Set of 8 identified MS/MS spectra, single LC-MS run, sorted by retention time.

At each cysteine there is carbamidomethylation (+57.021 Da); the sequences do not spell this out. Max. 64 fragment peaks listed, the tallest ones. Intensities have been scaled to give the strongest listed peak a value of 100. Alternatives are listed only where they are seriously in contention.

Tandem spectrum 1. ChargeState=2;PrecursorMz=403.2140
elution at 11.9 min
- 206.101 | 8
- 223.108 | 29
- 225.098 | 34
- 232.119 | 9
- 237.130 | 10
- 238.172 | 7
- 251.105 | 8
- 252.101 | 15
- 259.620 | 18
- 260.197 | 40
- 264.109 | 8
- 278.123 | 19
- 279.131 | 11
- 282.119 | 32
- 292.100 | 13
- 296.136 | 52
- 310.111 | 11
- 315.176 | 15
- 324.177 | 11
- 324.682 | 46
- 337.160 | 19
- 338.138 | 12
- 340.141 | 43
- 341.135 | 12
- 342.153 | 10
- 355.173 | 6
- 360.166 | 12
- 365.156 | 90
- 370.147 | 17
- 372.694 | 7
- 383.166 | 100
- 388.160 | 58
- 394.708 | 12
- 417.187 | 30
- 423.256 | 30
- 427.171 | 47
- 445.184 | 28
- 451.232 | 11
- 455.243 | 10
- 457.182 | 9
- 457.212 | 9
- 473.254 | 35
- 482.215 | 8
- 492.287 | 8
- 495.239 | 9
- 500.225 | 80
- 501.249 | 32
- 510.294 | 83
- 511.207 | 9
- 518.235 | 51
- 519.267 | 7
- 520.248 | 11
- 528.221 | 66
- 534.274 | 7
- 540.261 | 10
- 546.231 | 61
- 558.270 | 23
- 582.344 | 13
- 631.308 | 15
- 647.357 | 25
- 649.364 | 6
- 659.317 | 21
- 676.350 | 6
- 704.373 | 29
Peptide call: TGHSYIK - 0.99
Observed mass: 804.413 Da
Assignments: 383.166 b4; 365.156 b4-18; 510.294 y4; 528.221 b5-18; 546.231 b5; 388.160 internal HSY; 296.136 b3; 518.235 a5; 260.197 y2; 225.098 internal HS; 282.119 internal GHS; 501.249 internal HSYI; 423.256 y3; 223.108 internal SY-28; 704.373 y6; 445.184 internal GHSY; 647.357 y5; 659.317 b6; 278.123 b3-18; 315.176 y5-18^2; 394.708 precursor-17^2; 324.177 y5^2; 492.287 y4-18; 251.105 internal SY; 264.109 internal GHS-18; 355.173 a4

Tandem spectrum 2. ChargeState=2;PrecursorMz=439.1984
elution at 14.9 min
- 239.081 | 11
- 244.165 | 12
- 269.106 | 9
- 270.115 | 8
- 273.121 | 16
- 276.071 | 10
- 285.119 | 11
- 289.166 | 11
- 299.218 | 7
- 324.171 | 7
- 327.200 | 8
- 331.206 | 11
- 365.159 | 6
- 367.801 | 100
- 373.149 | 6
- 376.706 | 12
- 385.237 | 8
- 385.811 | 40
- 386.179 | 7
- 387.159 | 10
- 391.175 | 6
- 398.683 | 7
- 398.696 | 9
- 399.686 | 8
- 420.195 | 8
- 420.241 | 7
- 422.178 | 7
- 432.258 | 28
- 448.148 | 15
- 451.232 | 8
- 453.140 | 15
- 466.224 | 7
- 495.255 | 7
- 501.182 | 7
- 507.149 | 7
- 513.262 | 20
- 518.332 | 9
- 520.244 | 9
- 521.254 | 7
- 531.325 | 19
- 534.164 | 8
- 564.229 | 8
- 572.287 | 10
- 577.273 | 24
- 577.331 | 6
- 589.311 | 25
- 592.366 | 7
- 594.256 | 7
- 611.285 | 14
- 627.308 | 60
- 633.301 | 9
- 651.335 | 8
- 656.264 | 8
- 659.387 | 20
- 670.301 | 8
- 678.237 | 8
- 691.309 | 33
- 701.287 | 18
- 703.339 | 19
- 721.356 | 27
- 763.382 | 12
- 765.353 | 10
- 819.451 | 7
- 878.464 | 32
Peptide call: WNGEM(ox)PK - 0.90
Observed mass: 876.382 Da
Assignments: 627.308 y6-64; 691.309 y6; 577.273 y5; 244.165 y2; 520.244 y4; 327.200 y3-64

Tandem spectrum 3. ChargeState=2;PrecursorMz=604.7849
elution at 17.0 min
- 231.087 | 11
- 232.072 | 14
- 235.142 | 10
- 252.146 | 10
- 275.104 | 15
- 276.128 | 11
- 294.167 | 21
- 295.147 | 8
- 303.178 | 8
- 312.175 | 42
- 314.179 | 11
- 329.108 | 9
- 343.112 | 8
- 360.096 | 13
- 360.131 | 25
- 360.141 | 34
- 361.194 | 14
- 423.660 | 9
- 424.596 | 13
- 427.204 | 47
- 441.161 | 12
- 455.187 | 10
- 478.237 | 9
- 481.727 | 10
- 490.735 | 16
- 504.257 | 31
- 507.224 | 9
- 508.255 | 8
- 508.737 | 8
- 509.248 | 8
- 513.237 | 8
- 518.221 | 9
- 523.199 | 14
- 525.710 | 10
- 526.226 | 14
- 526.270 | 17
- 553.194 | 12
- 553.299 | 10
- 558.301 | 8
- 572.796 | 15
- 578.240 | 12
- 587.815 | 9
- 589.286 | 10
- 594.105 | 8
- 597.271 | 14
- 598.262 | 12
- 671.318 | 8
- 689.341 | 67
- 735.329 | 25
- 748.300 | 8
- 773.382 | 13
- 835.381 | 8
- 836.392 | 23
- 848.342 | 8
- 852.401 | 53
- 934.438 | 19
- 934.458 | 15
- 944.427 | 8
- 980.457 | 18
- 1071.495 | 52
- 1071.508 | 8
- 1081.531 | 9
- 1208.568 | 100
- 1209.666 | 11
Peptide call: HHVTPM(ox)EWR - 0.90
Observed mass: 1207.555 Da
Assignments: 1208.568 precursor; 934.438 y7; 361.194 y2; 835.381 y6; 1071.508 y8

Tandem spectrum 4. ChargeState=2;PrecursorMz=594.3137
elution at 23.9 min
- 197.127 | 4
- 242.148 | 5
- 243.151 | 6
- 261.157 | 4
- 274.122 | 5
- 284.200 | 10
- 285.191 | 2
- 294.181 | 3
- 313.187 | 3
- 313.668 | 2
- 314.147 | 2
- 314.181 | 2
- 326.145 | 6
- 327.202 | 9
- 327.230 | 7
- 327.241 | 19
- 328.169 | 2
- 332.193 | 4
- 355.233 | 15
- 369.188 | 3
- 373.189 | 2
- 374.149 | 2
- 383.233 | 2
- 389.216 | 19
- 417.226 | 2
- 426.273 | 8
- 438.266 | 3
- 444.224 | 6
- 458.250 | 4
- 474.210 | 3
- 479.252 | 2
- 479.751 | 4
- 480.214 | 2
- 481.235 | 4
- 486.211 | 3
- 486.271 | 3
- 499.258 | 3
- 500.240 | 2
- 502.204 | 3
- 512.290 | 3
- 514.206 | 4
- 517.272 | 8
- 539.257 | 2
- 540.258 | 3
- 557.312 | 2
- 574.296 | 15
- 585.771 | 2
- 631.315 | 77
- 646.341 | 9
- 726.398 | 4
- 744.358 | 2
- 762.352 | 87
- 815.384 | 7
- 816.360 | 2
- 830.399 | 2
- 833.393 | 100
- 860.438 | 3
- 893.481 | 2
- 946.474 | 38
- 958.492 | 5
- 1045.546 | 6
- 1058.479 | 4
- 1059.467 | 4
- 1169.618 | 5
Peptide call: AAVIAMGGQGAGGK - 0.99
Observed mass: 1186.613 Da
Assignments: 833.393 y10; 762.352 y9; 631.315 y8; 946.474 y11; 389.216 y5; 327.241 a4; 574.296 y7; 355.233 b4; 426.273 b5; 517.272 y6; 1045.546 y12; 242.148 b3; 261.157 y3; 332.193 y4; 374.149 internal MGGQ; 500.240 y6-17; 373.189 internal IAMG; 816.360 y10-17; 314.181 y4-18; 314.147 internal GQGA; 557.312 b6

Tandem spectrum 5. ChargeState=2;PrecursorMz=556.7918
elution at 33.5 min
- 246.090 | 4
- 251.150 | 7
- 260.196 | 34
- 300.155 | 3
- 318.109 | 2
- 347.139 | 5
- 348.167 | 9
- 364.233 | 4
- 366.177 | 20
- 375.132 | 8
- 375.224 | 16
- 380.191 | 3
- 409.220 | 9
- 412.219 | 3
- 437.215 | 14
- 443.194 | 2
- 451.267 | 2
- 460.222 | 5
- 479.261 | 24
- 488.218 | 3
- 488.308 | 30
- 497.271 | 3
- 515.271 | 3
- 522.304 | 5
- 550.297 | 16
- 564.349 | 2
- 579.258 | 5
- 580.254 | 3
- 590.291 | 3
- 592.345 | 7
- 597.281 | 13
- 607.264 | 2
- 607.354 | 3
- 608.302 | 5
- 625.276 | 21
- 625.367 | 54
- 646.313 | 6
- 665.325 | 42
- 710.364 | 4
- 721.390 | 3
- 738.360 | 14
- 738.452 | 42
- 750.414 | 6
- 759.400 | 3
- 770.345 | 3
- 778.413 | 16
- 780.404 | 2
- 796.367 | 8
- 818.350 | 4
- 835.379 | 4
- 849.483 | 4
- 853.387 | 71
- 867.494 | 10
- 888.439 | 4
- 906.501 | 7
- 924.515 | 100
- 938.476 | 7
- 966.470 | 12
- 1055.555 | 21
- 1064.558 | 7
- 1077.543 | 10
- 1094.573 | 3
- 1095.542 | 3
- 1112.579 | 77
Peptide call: GMGELHLDIK - 0.99
Observed mass: 1111.569 Da
Assignments: 924.515 y8; 1112.579 precursor; 853.387 b8; 625.367 y5; 738.452 y6; 260.196 y2; 488.308 y4; 479.261 internal LHLD; 1055.555 y9; 625.276 b6; 366.177 internal HLD; 375.224 y3; 738.360 b7; 437.215 internal GELH; 597.281 a6; 966.470 b9; 867.494 y7; 375.132 b4; 938.476 a9; 906.501 y8-18; 251.150 internal LH; 347.139 a4; 460.222 a5; 835.379 b8-18; 246.090 b3; 710.364 a7; 364.233 internal LHL; 849.483 y7-18; 300.155 internal GEL; 488.218 b5; 380.191 internal ELH; 607.354 y5-18; 607.264 b6-18

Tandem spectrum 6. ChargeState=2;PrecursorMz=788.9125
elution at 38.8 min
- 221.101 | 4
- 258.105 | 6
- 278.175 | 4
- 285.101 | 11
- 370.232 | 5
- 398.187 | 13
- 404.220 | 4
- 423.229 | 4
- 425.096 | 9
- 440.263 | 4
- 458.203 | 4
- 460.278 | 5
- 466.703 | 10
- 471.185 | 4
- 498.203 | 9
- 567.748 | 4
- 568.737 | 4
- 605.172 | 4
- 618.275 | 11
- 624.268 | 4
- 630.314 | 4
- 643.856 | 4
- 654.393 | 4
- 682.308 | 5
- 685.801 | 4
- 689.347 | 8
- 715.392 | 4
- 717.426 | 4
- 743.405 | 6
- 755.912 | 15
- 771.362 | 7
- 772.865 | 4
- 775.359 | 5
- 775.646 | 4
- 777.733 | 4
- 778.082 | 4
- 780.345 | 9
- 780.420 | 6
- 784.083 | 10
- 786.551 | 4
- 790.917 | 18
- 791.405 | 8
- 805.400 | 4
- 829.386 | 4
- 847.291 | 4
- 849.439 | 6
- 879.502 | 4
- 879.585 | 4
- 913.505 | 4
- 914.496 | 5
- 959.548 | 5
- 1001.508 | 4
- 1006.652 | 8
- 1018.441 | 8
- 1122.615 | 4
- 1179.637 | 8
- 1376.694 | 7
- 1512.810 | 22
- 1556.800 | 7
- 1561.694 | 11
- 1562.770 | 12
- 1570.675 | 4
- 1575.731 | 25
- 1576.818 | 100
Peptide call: M(ox)HLGYIESLLQTR - 0.90
Observed mass: 1575.810 Da
Assignments: 1576.818 precursor; 398.187 b3; 285.101 b2; 618.275 b5; 1179.637 y10; 959.548 y8; 1122.615 y9; 715.392 y12^2; 717.426 y6; 404.220 y3

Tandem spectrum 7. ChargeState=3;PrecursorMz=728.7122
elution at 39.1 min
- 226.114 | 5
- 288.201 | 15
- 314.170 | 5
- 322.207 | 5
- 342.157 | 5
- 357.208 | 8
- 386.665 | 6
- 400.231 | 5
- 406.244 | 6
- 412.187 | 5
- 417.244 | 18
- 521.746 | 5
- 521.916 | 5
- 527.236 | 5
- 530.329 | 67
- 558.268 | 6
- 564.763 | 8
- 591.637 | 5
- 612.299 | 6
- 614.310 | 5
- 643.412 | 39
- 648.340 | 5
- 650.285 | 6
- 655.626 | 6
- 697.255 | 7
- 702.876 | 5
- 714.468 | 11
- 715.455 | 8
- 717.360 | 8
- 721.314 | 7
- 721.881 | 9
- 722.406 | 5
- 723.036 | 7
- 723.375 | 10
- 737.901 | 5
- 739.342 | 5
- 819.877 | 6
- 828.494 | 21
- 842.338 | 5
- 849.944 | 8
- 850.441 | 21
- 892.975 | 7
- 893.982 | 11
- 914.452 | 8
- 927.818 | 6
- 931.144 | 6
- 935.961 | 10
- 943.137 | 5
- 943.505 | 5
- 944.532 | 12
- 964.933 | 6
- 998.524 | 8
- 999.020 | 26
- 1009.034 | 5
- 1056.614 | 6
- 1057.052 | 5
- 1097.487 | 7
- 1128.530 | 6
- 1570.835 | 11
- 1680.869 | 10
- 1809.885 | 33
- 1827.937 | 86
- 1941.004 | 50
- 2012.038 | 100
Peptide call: ATALEQQRDDIDNALIELR - 0.99
Observed mass: 2183.115 Da
Assignments: 2012.038 y17; 1827.937 y15; 530.329 y4; 1941.004 y16; 643.412 y5; 1809.885 y15-18; 828.494 y7; 417.244 y3; 288.201 y2; 1570.835 y13; 1680.869 y14-18; 723.375 precursor-17^3 isotope; 721.881 y12^2; 357.208 b4; 564.763 b10^2; 849.944 y14^2; 914.452 y15^2; 723.036 precursor-17^3; 612.299 b11-18^2; 406.244 y7-17^2; 1128.530 b10; 1056.614 y9; 314.170 internal ALE; 943.505 y8; 226.114 b3-18; 322.207 y5^2; 1057.052 y18^2; 614.310 b6

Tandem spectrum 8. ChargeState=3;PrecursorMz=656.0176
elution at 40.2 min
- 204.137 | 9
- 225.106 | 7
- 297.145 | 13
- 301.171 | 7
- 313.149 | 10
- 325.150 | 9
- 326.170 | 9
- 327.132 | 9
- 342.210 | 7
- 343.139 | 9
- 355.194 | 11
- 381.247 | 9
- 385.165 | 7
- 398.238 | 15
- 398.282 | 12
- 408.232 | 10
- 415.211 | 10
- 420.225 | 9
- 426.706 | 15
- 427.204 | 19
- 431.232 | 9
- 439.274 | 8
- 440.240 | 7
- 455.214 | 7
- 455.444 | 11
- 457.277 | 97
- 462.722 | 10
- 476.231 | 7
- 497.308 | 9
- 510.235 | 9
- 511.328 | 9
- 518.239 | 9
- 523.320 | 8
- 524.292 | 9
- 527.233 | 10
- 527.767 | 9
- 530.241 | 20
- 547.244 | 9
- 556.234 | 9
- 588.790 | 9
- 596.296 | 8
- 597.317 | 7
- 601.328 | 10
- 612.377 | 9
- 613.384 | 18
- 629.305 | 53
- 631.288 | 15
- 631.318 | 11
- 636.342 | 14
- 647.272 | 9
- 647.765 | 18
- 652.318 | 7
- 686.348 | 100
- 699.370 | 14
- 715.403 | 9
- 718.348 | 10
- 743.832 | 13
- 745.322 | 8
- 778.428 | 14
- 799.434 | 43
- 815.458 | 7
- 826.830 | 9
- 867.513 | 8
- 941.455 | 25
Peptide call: VCGGGVVPGSALLIGGDPGVGK - 0.90
Observed mass: 1965.031 Da
Assignments: 686.348 y8; 457.277 y5; 629.305 b7; 799.434 y9; 941.455 b11; 530.241 b6; 313.149 internal PGSA; 327.132 internal GGDP; 204.137 y2

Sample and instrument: Organism: Caulobacter vibrioides NA1000. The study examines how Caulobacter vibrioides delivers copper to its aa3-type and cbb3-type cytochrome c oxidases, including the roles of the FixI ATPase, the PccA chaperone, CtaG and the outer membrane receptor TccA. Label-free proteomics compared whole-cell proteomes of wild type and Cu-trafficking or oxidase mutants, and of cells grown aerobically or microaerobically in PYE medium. Digestion: trypsin. The mass spectrometer used for acquisition was timsTOF Pro.